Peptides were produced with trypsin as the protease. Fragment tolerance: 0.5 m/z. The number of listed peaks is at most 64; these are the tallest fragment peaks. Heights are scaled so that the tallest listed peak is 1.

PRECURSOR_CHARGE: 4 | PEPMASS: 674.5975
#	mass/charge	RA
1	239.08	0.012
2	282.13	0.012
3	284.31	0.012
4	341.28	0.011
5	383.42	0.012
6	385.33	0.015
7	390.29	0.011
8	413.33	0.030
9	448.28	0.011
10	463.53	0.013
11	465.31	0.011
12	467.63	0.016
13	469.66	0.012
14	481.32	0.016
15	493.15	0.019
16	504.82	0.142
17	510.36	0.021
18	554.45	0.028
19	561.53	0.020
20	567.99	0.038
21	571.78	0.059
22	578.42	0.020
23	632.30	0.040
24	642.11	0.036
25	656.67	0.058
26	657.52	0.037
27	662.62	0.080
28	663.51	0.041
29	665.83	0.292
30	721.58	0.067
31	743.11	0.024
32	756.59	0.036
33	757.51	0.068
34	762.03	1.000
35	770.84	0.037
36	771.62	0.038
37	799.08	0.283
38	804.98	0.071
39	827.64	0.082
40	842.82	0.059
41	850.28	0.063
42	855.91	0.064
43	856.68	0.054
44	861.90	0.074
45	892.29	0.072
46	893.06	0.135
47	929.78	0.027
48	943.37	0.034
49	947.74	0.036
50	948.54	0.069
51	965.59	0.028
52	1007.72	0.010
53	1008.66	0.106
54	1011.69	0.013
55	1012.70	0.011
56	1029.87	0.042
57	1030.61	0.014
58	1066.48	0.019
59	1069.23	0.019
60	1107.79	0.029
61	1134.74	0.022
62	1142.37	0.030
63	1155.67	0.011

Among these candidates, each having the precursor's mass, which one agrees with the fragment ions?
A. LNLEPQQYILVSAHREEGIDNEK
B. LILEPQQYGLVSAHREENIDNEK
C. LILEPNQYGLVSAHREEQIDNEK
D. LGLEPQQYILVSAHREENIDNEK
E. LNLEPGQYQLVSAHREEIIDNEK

D. The b and y ions that match come to 9 for A, 13 for B, 7 for C, 20 for D and 9 for E.

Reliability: very high, 99%
Peaks accounted for:
413.33	b4
510.36	b5
721.58	y12^2
762.03	y19^3 or y13-H2O^2
770.84	y13^2
799.08	y20-H2O^3 or y20-NH3^3
827.64	y14^2
965.59	y16^2